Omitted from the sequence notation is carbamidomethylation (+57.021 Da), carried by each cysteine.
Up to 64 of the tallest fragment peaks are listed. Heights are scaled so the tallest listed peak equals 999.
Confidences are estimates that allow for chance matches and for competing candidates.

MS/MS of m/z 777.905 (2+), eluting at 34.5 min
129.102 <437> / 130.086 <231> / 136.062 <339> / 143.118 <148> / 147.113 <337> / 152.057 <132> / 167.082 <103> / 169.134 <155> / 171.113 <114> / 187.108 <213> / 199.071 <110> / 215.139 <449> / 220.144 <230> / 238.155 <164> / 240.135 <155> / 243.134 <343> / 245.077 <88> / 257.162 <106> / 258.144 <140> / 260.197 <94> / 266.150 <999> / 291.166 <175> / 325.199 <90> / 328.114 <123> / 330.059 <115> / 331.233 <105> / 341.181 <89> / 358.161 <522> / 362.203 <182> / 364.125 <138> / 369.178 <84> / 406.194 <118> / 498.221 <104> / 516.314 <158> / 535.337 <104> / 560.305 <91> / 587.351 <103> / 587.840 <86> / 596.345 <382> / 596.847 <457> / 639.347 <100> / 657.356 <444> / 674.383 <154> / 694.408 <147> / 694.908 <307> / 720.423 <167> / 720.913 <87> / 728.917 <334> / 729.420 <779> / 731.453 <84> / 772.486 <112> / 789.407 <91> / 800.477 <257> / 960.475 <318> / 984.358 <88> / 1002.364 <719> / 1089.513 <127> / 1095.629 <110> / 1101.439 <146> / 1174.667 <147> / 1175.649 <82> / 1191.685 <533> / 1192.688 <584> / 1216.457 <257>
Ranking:
1. S(ph)PVPARPLPPTSQK (99%)
Chemical formula: C66H112N19O22P | Bond coverage: 6 of 13 | Species: Mus musculus
Fragment annotation: 147.11 (y1); 362.20 (y3); 560.31 (y5); 657.36 (y6); 1191.69 (y11); 596.35 (y11 2+); 694.41 (y13 2+); 364.13 (b3); 129.10 (y1-H2O); 130.09 (y1-NH3); 257.16 (y2-H2O); 258.14 (y2-NH3); 639.35 (y6-H2O); 1174.67 (y11-NH3); 167.08 (b2-H3PO4); 266.15 (b3-H3PO4); 800.48 (b8-H3PO4); 1095.63 (b11-H3PO4); 728.92 (prec-H3PO4 2+); 325.20 (PAR internal); 535.34 (PARPL internal); 596.85 (y11 2+ iso1); 1192.69 (y11 iso1)

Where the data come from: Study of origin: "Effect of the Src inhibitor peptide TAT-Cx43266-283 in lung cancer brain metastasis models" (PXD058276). The sample was taken from Mus musculus. Recorded for this sample: extract: phosphopeptides (titanium dioxide enrichment). The proteins were cleaved with trypsin. The peptides were measured on Q Exactive.